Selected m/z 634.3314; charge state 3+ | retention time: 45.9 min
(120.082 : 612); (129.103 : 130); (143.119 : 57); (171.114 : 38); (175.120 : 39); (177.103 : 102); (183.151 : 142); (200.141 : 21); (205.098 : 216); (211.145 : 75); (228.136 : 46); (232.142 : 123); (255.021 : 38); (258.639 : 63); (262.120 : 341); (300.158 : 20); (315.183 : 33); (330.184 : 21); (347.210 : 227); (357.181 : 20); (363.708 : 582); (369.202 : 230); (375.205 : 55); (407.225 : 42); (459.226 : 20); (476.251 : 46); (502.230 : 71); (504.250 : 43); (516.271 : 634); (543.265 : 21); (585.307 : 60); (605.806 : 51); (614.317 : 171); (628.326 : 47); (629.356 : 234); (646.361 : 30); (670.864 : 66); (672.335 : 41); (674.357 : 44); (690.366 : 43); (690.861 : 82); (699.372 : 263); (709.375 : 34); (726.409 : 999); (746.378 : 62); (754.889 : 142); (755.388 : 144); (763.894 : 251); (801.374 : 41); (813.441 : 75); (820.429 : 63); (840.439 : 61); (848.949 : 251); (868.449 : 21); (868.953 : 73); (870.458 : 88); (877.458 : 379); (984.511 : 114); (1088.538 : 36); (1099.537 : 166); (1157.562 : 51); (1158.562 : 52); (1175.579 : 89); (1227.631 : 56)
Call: FGGLEGLKDNGSPIFHGR
P(correct): 0.99
Elemental formula: C85H129N25O25; Precursor error: +7.0 ppm; Protein: Protein tyrosine phosphatase domain-containing protein 1 (PTPDC1, A2A3K4); Taxon: Homo sapiens
Annotation: 120.082 [F immonium] | 143.119 [GL-CO internal] | 171.114 [GL internal] | 175.120 [y1+] | 177.103 [a2+] | 183.151 [PI-CO internal] | 205.098 [b2+] | 211.145 [PI internal] | 228.136 [GGL internal] | 232.142 [y2+] | 258.639 [y4++] | 262.120 [b3+] | 300.158 [GLE internal] | 315.183 [y5++] | 347.210 [a4+] | 357.181 [GGLE internal] | 363.708 [y6++] | 369.202 [y3+] | 375.205 [b4+] | 407.225 [y7++] | 476.251 [a5+] | 504.250 [b5+] | 516.271 [y4+] | 543.265 [b6-H2O+] | 585.307 [y17+++] | 605.806 [y11-NH3++] | 614.317 [y11++] | 628.326 [precursor-H2O+++] | 629.356 [y5+] | 646.361 [a7+] | 670.864 [y12++] | 674.357 [b7+] | 690.366 [y13-H2O++] | 690.861 [y13-NH3++] | 699.372 [y13++] | 726.409 [y6+] | 754.889 [y14-H2O++] | 755.388 [y14-NH3++] | 763.894 [y14++] | 813.441 [y7+] | 820.429 [y15++] | 840.439 [y16-NH3++] | 848.949 [y16++] | 868.449 [y17-H2O++] | 868.953 [y17-NH3++] | 870.458 [y8+] | 877.458 [y17++] | 984.511 [y9+] | 1088.538 [b11+] | 1099.537 [y10+] | 1157.562 [b12-H2O+] | 1158.562 [b12-H2O+ 13C] | 1175.579 [b12+] | 1227.631 [y11+]

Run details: Biological source: Homo sapiens. Enzyme: trypsin. Fragmentation type: HCD.